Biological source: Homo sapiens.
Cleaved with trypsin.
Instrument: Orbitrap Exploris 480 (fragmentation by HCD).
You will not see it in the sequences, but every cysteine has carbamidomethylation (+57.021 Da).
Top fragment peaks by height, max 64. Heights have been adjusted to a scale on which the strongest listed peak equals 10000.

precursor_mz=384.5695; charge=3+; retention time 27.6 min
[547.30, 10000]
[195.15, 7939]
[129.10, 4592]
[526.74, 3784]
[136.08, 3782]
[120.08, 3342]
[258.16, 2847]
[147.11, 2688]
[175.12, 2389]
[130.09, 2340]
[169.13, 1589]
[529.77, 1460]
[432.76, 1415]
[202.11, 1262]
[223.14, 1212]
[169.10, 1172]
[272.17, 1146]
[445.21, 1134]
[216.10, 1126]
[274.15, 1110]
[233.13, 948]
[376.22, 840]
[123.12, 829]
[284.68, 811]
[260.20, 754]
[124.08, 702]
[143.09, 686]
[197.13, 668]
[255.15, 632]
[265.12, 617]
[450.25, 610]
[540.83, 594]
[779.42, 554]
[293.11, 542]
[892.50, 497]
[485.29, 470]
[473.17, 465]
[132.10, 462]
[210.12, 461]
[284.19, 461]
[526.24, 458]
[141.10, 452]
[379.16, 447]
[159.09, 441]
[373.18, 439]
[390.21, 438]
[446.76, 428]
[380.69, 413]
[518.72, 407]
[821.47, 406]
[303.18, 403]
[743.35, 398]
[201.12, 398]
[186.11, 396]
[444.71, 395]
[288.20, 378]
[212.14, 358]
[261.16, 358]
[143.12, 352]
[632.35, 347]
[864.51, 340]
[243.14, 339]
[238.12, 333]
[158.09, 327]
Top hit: AKRFEFLLK
Confidence in the match: secure
Molecular formula: C56H90N14O12 | Calculated monoisotopic mass: 1150.6863 Da | Share of listed intensity explained: 22% | Bonds covered: 5 of 8 | Protein: SWI/SNF-related matrix-associated actin-dependent regulator of chromatin subfamily A member 1 (SMARCA1, P28370) | Position in protein: 92-100 | Organism: Homo sapiens | Neutral mass: 1150.687 Da
What each peak is:
y1-H2O	129.10
F immonium	120.08
y1	147.11
y1-NH3	130.09
y2	260.20
y8++	540.83
b6	779.42
b7	892.50
b6++	390.21
b7++	446.76
b5	632.35
a7	864.51